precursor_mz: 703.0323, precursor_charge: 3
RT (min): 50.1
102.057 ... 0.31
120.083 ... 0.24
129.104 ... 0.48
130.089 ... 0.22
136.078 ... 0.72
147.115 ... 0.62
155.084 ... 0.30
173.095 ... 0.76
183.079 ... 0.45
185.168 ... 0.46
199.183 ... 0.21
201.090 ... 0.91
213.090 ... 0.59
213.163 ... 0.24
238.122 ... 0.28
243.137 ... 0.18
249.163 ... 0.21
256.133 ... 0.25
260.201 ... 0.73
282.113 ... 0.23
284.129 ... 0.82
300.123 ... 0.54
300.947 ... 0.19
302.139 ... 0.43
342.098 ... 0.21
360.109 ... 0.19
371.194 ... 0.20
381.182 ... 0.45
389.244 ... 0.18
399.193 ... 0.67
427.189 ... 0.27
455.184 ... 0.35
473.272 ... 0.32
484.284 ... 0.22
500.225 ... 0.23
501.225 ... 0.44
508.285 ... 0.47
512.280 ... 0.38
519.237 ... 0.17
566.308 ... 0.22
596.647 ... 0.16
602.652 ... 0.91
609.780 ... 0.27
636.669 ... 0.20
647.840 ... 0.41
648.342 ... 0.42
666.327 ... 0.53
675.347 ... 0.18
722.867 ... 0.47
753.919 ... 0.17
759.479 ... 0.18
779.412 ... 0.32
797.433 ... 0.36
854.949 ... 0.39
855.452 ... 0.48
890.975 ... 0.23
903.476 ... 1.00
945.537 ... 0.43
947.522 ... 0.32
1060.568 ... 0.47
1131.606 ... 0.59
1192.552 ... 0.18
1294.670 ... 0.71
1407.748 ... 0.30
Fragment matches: 147.115: y1 | 260.201: y2 | 389.244: y3 | 759.479: y6 | 945.537: y8 | 473.272: y8^2 | 1060.568: y9 | 1131.606: y10 | 566.308: y10^2 | 1294.670: y11 | 647.840: y11^2 | 1407.748: y12 | 753.919: y13^2 | 797.433: y14^2 | 854.949: y15^2 | 903.476: y16^2 | 602.652: y16^3 | 201.090: b2 | 302.139: b3 | 399.193: b4 | 129.104: y1-H2O | 130.089: y1-NH3 | 183.079: b2-H2O | 284.129: b3-H2O | 381.182: b4-H2O | 102.057: a1 | 173.095: a2 | 185.168: int. VI-CO | 213.090: int. PD | 213.163: int. VI | 243.137: int. EL | 282.113: int. PDS-H2O | 300.123: int. PDS | 512.280: int. PDSVI | 675.347: int. PDSVIY | 136.078: imm. Y | 648.342: y11^2 isotope | 855.452: y15^2 isotope
Potential peptides:
* EATPDSVIYADGEELKEIK | 0.99
PTMs: none | Theoretical neutral mass: 2106.0368 Da | Explained intensity: 72% | Cleavages seen: 14 of 18 | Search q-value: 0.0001 | Precursor neutral mass: 2106.075 Da | Stretches of unproven order: E1-A2, G12-E13, E14-K16

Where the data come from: Conditions of this sample: material: bacterial cells; medium: meat simulation medium; time: exponential growth phase. Digestion was done with trypsin. Spectra were acquired by HCD fragmentation; the instrument was Q Exactive HF-X.